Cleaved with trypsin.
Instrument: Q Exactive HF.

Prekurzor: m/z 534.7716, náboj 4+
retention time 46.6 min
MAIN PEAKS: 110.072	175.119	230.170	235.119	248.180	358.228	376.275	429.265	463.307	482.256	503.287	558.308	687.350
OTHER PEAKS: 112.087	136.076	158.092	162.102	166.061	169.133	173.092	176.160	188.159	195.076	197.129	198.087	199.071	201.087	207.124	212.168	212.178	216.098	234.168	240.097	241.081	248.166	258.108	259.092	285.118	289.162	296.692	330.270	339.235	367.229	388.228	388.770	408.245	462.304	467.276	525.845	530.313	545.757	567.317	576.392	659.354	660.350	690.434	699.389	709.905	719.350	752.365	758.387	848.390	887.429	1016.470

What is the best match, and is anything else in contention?
(+229.16)-QAEEAEEQSNTNLSK(+229.16)
Posterior probability: 0.99

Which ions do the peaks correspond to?
376.275 y1; 463.307 y2; 576.392 y3; 690.434 y4; 358.228 b1; 429.265 b2; 558.308 b3; 687.350 b4; 758.387 b5; 887.429 b6; 1016.470 b7; 530.313 a3; 659.354 a4; 230.170 intact tag

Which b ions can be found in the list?
b1, b2, b3, b4, b5, b6 and b7.

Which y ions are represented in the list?
y1, y2, y3 and y4.

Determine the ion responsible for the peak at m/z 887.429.
Peak at m/z 887.429, assigned b6: the first 6 residues (QAEEAE), charge 1+.

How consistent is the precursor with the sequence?
Theoretical m/z 534.7760; mass error -8.2 ppm.